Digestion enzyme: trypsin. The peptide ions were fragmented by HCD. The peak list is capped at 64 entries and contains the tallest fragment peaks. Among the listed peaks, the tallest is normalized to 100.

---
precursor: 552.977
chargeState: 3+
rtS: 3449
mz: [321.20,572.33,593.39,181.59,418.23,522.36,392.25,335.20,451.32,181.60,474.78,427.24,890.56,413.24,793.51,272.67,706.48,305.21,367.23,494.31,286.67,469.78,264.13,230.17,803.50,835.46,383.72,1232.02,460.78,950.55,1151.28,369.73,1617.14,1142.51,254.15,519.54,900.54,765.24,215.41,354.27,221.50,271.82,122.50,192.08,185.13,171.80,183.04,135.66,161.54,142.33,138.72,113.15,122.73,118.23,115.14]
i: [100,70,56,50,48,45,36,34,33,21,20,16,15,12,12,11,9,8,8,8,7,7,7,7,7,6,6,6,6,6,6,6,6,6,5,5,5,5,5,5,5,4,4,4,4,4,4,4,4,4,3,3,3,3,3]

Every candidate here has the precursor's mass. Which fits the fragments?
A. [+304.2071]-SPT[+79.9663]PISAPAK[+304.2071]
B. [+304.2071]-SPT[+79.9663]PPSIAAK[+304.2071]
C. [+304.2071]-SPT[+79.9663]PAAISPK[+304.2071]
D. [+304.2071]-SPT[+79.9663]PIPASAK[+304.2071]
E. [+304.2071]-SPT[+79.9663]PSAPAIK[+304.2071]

The answer is B, [+304.2071]-SPT[+79.9663]PPSIAAK[+304.2071]. Matched b and y ions: 5 for A, 8 for B, 4 for C, 5 for D and 4 for E.

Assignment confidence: 98%
Identified fragments: whole tag 305.21; b1 392.25; y1 451.32; y7 2+ 494.31; y2 522.36; b3-H3PO4 572.33; y3 593.39; y4 706.48; y5 793.51; y6 890.56